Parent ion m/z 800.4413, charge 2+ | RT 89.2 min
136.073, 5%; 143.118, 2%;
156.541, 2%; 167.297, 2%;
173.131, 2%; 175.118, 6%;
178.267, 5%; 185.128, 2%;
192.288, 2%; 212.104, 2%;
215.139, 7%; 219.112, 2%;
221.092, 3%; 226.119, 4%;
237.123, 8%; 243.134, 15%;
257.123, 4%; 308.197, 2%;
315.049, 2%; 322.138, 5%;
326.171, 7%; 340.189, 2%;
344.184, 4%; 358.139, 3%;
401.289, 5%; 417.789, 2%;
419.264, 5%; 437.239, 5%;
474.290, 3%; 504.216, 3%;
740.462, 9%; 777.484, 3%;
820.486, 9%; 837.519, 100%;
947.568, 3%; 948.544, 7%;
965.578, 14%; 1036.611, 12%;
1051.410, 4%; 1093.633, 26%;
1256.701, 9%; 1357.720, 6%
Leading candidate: LETYGAQPPIELIR
Certainty: 99%
Lower-ranked matches: n/a
PTMs: none; Calculated mass: 1598.8668 Da; Mass error: +0.8 ppm; Backbone bonds with an ion: 9 of 13; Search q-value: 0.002; From protein: AAA+ ATPase domain-containing protein (g.12334, A0A1B6F3E5); Precursor neutral mass: 1598.868 Da; Stretches of unproven order: L1-E2, P9-E11
Fragment annotation:
immonium Y: 136.07
y1: 175.12
a2: 215.14
int YG: 221.09
int QP: 226.12
b2: 243.13
int GAQ: 257.12
int PPI: 308.20
int TYG: 322.14
b3-H2O: 326.17
int PIE: 340.19
b3: 344.18
y3: 401.29
y7++: 419.26
int PPIE: 437.24
y8-H2O++: 474.29
y6: 740.46
y7-NH3: 820.49
y7: 837.52
y8-H2O: 947.57
y8-NH3: 948.54
y8: 965.58
y9: 1036.61
y10: 1093.63
y11: 1256.70

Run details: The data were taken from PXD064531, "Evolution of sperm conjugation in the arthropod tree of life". Spermatostyles microdissected from seminal vesicles, sperm removed, solubilised in Laemmli buffer, separated by SDS-PAGE into 4 slices, in-gel trypsin digestion; nanoLC C18 90 min gradient on Orbitrap Fusion Lumos, data-dependent top-20 CID MS/MS. Recorded for this sample: organism: Lepyronia quadrangularis; material: spermatostyles (pooled from several males); extract: SDS-PAGE gel slice, in-gel tryptic digest; fraction: gel slice 1. Digestion of the proteins employed trypsin. Spectra from Orbitrap Fusion Lumos.